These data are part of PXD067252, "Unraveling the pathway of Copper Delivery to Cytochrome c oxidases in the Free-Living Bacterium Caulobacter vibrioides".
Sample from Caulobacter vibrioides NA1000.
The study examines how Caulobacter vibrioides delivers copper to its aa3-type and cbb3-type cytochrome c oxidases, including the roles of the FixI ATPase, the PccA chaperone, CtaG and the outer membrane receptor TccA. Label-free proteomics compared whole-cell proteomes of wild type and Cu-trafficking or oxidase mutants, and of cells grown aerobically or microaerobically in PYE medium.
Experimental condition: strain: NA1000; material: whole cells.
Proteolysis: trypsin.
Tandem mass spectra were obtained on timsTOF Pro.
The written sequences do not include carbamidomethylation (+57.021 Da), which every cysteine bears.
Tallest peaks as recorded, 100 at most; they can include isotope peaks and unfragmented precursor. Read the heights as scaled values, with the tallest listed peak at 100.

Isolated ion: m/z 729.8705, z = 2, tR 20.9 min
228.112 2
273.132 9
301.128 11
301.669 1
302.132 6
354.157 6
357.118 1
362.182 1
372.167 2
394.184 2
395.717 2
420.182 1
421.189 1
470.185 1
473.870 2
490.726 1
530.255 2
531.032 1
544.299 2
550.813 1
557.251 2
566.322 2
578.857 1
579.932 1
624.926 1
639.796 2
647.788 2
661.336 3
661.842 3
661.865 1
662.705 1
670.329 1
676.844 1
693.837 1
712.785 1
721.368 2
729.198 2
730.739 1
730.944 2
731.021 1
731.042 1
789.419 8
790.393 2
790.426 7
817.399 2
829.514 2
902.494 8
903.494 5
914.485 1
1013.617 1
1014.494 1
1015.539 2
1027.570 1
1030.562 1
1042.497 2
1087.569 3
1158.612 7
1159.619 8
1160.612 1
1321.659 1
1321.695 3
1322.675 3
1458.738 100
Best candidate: HYAGQIEELKDR
Confidence in the match: very high
Chemical formula: C63H99N19O21
Cleavages seen: 6 of 11
From protein: 3-demethoxyubiquinol 3-hydroxylase (coq7, A0A0H3C8N7)
Location: 121-132
Organism: Caulobacter vibrioides
Order not fixed by the main ion series: E7-R12
Marked peaks: 789.42 (y6+); 902.49 (y7+ +I); 1030.56 (y8+ +Q); 1087.57 (y9+ +G); 544.30 (y9++); 1158.61 (y10+ +A); 1321.66 (y11+ +Y); 661.34 (y11++); 301.13 (b2+ +HY); 372.17 (b3+ +A); 557.25 (b5+ +GQ); 670.33 (b6+ +I); 354.16 (b3-H2O+); 273.13 (a2+); 721.37 (prec-NH3++); 1458.74 (prec+); 661.84 (y11++ isotope); 790.43 (y6+ isotope); 903.49 (y7+ isotope); 1159.62 (y10+ isotope); 1160.61 (y10+ 2nd isotope)